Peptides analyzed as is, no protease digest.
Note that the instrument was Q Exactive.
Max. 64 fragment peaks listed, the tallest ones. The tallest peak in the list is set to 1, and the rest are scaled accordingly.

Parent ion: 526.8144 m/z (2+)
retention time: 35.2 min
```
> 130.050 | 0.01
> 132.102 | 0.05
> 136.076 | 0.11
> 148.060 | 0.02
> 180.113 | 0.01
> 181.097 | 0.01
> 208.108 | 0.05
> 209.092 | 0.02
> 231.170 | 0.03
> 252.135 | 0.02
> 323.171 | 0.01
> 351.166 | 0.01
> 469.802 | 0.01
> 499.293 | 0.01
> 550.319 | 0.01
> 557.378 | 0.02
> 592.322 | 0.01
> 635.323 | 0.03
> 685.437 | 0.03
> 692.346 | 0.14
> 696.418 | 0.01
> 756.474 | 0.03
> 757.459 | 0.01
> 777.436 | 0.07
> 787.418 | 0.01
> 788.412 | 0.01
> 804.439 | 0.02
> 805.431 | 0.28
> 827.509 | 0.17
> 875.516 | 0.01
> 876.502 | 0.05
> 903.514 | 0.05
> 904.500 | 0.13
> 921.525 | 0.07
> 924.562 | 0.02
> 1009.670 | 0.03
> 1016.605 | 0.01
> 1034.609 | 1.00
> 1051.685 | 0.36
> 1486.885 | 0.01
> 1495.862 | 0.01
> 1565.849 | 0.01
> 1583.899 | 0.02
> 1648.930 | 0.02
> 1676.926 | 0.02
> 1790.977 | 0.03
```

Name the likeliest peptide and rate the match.
  QPAAQRGLVL (99%)

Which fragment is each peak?
132.102 → y1
231.170 → y2
557.378 → y5
685.437 → y6
756.474 → y7
827.509 → y8
924.562 → y9
921.525 → b9
208.108 → b2-H2O
209.092 → b2-NH3
351.166 → b4-NH3
635.323 → b6-NH3
692.346 → b7-NH3
805.431 → b8-NH3
903.514 → b9-H2O
904.500 → b9-NH3